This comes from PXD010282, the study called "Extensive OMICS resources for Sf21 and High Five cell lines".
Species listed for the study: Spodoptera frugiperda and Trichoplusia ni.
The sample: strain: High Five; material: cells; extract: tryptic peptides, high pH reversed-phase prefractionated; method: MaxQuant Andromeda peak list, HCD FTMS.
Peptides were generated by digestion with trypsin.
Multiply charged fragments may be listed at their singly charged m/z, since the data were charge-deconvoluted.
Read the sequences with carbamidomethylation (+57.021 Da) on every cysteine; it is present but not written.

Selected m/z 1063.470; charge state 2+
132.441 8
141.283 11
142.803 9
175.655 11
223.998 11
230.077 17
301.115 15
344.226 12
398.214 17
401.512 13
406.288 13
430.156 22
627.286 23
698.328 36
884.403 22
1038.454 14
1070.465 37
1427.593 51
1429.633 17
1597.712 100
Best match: N[+0.9840]GGAEVGLGNWGEWAGGDHNK (95%)
Modifications: deamidation on N1
Theoretical neutral mass: 2124.9249 Da
Share of listed intensity explained: 77%
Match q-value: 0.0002
Protein match: Glucosidase 2 subunit beta (LOC113496754, A0A7E5VUD8)
Measured neutral mass: 2124.925 Da
Order not shown by the fragments: N1-G3, G7-L8, G9-W11, G12-E13, G16-D18, H19-K21
Marked peaks: {"b3": 230.077, "b4": 301.115, "y3": 398.214, "b5": 430.156, "y6": 627.286, "y7": 698.328, "y8": 884.403, "b11-H2O": 1038.454, "y10": 1070.465, "y13": 1427.593, "y15": 1597.712}